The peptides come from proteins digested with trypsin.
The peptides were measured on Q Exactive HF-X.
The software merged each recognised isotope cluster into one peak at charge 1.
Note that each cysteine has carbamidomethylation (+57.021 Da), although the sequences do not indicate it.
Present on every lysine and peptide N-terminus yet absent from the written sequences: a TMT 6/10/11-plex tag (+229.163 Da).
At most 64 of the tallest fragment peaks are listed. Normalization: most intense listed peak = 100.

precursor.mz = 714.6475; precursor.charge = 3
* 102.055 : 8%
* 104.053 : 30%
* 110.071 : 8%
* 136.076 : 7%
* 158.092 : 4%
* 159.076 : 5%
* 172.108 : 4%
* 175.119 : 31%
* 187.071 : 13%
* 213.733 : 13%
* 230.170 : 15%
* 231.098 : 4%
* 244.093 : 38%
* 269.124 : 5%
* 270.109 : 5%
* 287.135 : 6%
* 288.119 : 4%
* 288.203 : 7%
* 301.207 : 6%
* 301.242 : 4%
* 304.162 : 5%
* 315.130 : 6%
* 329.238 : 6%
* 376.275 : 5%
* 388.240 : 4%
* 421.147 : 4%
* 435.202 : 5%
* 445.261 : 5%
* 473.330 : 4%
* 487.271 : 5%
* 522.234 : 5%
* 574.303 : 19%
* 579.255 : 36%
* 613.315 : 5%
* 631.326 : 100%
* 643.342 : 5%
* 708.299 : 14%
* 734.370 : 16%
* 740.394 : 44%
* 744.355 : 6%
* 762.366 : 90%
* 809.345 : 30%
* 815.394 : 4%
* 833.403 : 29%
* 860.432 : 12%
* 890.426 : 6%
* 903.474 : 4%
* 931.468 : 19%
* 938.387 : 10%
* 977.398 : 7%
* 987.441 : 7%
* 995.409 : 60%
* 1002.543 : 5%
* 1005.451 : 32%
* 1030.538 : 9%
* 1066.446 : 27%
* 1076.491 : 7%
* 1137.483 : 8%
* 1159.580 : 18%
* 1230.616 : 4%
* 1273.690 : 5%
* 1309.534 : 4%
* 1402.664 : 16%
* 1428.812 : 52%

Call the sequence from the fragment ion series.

With m/z 714.6475 and charge 3+, the precursor has a neutral mass of 2140.921 Da.

y ladder from the C-terminus, baseline water + proton = 19.018:
y1 175.119: +156.101 = R
y2 304.162: +129.043 = E
y3 435.202: +131.040 = M
y4 522.234: +87.032 = S
y5 579.255: +57.021 = G
y6 708.299: +129.044 = E
y7 809.345: +101.046 = T
y8 938.387: +129.042 = E
y9 995.409: +57.022 = G
y10 1066.446: +71.037 = A
y11 1137.483: +71.037 = A
y13 1309.534: +172.051 = a gap that could be D + G
From the last y ion to the whole peptide (MH+): 832.39 = a stretch that the mass alone does not identify

The b ladder begins at 1.007 (a proton) and is read from the N-terminus:
b1 301.207: +300.200 = A with the terminal +229.16
b2 388.240: +87.033 = S
b3 445.261: +57.021 = G
b4 574.303: +129.042 = E
b5 631.326: +57.023 = G
b6 762.366: +131.040 = M
b7 833.403: +71.037 = A
b8 890.426: +57.023 = G
b9 1005.451: +115.025 = D
b10 1076.491: +71.040 = A

Assigned peptide ASGEGMAGDAAGETEGSMER, theoretical mass 2140.920 Da.

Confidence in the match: very strong, 99%
Peak identities:
631.326 → b5+
762.366 → b6+
995.409 → y9+
244.093 → int GEG
579.255 → y5+
1005.451 → b9+
175.119 → y1+
809.345 → y7+
104.053 → M immonium
833.403 → b7+
1066.446 → y10+
574.303 → b4+
734.370 → a6+
230.170 → whole tag
708.299 → y6+
187.071 → int GE
938.387 → y8+
1137.483 → y11+
102.055 → E immonium
977.398 → y9-H2O+
987.441 → b9-H2O+
1076.491 → b10+
890.426 → b8+
744.355 → b6-H2O+
315.130 → int AGDA
287.135 → y2-NH3+
301.207 → b1+
435.202 → y3+
522.234 → y4+
445.261 → b3+
159.076 → int GE-CO
270.109 → int GET-H2O
304.162 → y2+
613.315 → b5-H2O+
1309.534 → y13+
158.092 → y1-NH3+
231.098 → int ET
388.240 → b2+
815.394 → b7-H2O+
288.119 → int GET